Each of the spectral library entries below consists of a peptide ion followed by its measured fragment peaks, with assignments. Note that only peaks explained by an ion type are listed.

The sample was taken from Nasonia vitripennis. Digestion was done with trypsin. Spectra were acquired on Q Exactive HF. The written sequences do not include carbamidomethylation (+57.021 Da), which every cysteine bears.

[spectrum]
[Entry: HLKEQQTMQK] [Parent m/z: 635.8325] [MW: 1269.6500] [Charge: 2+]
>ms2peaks
- 110.071 | 48 = imm. H
- 129.102 | 43 = y1-H2O
- 130.086 | 5 = y1-NH3
- 147.113 | 25 = y1
- 223.155 | 73 = a2
- 251.150 | 100 = b2
- 257.159 | 7 = y2-H2O
- 258.144 | 26 = y2-NH3
- 275.172 | 7 = y2
- 507.263 | 5 = y4
- 567.301 | 8 = y9^2+
- 626.821 | 22 = precursor-H2O^2+
- 627.321 | 26 = precursor-NH3^2+
- 746.352 | 5 = y6-NH3
- 865.443 | 8 = b7
- 892.417 | 21 = y7
- 996.493 | 9 = b8
- 1020.510 | 73 = y8
- 1133.597 | 21 = y9
Confidence in the match: 99%

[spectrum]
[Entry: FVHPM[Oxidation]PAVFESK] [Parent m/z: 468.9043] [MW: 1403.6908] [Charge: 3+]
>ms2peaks
- 102.055 | 8 = imm. E
- 110.071 | 23 = imm. H
- 120.081 | 100 = imm. F
- 129.102 | 56 = y1-H2O
- 130.086 | 14 = y1-NH3
- 147.112 | 37 = y1
- 216.135 | 11 = y2-H2O
- 219.149 | 14 = a2
- 234.144 | 37 = y2
- 247.144 | 7 = b2
- 314.648 | 34 = b5^2+
- 345.176 | 14 = y3-H2O
- 384.202 | 27 = b3
- 510.256 | 38 = y4
- 609.322 | 34 = y5
- 628.290 | 50 = b5
- 777.417 | 19 = y7
- 796.380 | 12 = b7
Confidence in the match: 99%

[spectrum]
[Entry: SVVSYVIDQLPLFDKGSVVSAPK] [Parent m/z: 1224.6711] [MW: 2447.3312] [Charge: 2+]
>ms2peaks
- 187.107 | 11 = b2
- 226.154 | 5 = y2-H2O
- 244.165 | 31 = y2
- 251.102 | 4 = internal SY
- 286.175 | 8 = b3
- 315.202 | 7 = y3
- 332.159 | 5 = internal VSY-H2O
- 350.171 | 10 = internal VSY
- 355.197 | 12 = b4-H2O
- 357.175 | 5 = internal IDQ
- 373.208 | 8 = b4
- 402.234 | 12 = y4
- 449.238 | 6 = internal VVSY
- 473.236 | 4 = internal PLFD
- 491.251 | 4 = internal YVID
- 508.275 | 4 = a5
- 518.260 | 35 = b5-H2O
- 536.270 | 13 = b5
- 607.346 | 5 = a6
- 617.328 | 21 = b6-H2O
- 635.339 | 23 = b6
- 672.880 | 4 = y13^2+
- 730.414 | 7 = b7-H2O
- 744.423 | 11 = y8
- 748.424 | 8 = b7
- 844.457 | 5 = b15-NH3^2+
- 850.963 | 4 = y16^2+
- 863.451 | 7 = b8
- 872.520 | 17 = y9
- 907.504 | 6 = y17^2+
- 973.500 | 5 = b9-H2O
- 987.539 | 11 = y10
- 991.506 | 10 = b9
- 1082.087 | 5 = y20^2+
- 1086.580 | 6 = b10-H2O
- 1104.591 | 15 = b10
- 1131.628 | 4 = y21^2+
- 1134.615 | 7 = y11
- 1215.658 | 5 = precursor-H2O^2+
- 1326.734 | 5 = y13-H2O
- 1344.751 | 100 = y13
- 1457.830 | 20 = y14
- 1568.873 | 7 = y15-NH3
- 1585.890 | 10 = y15
- 1700.921 | 23 = y16
- 1814.015 | 20 = y17
Confidence in the match: 99%